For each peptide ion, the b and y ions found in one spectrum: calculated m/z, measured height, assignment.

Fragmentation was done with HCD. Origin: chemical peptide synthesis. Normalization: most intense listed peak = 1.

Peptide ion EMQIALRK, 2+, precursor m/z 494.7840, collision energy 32
147.113	0.040 = y1;
244.171	0.020 = y4++;
261.090	0.080 = b2;
300.713	0.021 = y5++;
303.214	0.105 = y2;
364.742	0.093 = y6++;
389.149	0.151 = b3;
416.298	0.200 = y3;
430.263	0.135 = y7++;
487.335	1.000 = y4;
502.233	0.018 = b4;
573.270	0.007 = b5;
600.419	0.746 = y5;
686.354	0.003 = b6;
728.478	0.582 = y6;
842.455	0.037 = b7;
859.518	0.027 = y7

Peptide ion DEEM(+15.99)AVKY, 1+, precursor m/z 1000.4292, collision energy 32
245.077	0.359 = b2;
310.176	0.854 = y2;
374.119	0.678 = b3;
409.245	0.218 = y3;
480.282	0.151 = y4;
521.155	0.950 = b4;
592.192	1.000 = b5;
691.260	0.241 = b6;
756.360	0.096 = y6

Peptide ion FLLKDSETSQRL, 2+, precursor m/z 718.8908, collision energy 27
261.160	0.521 = b2;
374.244	0.109 = b3;
502.339	0.056 = b4;
532.273	0.452 = y9++;
588.815	0.766 = y10++;
604.341	0.130 = y5;
617.366	0.128 = b5;
645.357	0.162 = y11++;
653.344	0.142 = b11++;
704.398	0.085 = b6;
733.384	0.069 = y6;
820.416	0.435 = y7;
833.440	0.079 = b7;
935.443	1.000 = y8;
1063.538	0.496 = y9;
1176.622	0.412 = y10

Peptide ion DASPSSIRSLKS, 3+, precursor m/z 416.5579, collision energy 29
106.050	0.185 = y1;
187.071	0.483 = b2;
234.145	0.127 = y2;
274.103	0.099 = b3;
352.227	0.035 = y6++;
395.743	0.044 = y7++;
434.261	0.014 = y4;
439.259	0.177 = y8++;
487.785	1.000 = y9++;
531.301	0.597 = y10++;
566.820	0.014 = y11++;
571.812	0.026 = b11++;
590.362	0.032 = y5;
703.446	0.039 = y6;
790.478	0.097 = y7;
877.510	0.181 = y8

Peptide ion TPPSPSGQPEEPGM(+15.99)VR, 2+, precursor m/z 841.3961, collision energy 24
175.119	0.033 = y1;
199.108	0.250 = b2;
274.187	0.012 = y2;
296.160	0.051 = b3;
383.193	0.230 = b4;
478.244	0.009 = y4;
480.245	0.012 = b5;
567.277	0.028 = b6;
575.297	0.309 = y5;
624.299	0.023 = b7;
650.304	0.291 = y12++;
693.820	0.014 = y13++;
704.340	0.068 = y6;
742.346	0.860 = y14++;
752.357	0.311 = b8;
790.872	1.000 = y15++;
833.382	0.065 = y7;
930.435	0.515 = y8;
978.453	0.044 = b10;
1058.494	0.025 = y9;
1107.495	0.179 = b11;
1115.515	0.060 = y10;
1202.547	0.029 = y11;
1299.600	0.365 = y12;
1386.632	0.084 = y13;
1483.685	0.481 = y14;
1507.673	0.014 = b15

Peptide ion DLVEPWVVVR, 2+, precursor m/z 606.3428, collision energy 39
175.119	0.139 = y1;
229.118	0.719 = b2;
274.187	0.053 = y2;
328.187	0.118 = b3;
329.705	0.012 = y5++;
373.256	0.136 = y3;
378.232	0.159 = y6++;
457.229	0.014 = b4;
472.324	0.168 = y4;
658.404	0.134 = y5;
755.456	1.000 = y6;
884.499	0.346 = y7;
983.567	0.187 = y8

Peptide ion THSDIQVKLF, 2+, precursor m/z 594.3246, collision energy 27
166.086	0.282 = y1;
239.114	0.899 = b2;
279.170	0.298 = y2;
326.146	0.084 = b3;
341.661	0.020 = b6++;
407.265	0.290 = y3;
441.173	0.086 = b4;
455.243	0.061 = b8++;
506.334	0.087 = y4;
511.785	1.000 = b9++;
543.801	0.257 = y9++;
554.257	0.161 = b5;
634.392	0.054 = y5;
682.315	0.456 = b6;
747.476	0.073 = y6;
781.384	0.913 = b7;
862.503	0.077 = y7;
909.479	0.267 = b8;
949.535	0.615 = y8

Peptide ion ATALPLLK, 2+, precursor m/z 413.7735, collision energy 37
147.113	0.214 = y1;
173.092	0.352 = b2;
235.670	0.044 = y4++;
244.129	0.023 = b3;
260.197	0.633 = y2;
292.213	0.004 = y5++;
357.213	0.003 = b4;
373.281	0.140 = y3;
470.334	1.000 = y4;
583.418	0.152 = y5;
654.455	0.122 = y6;
755.503	0.016 = y7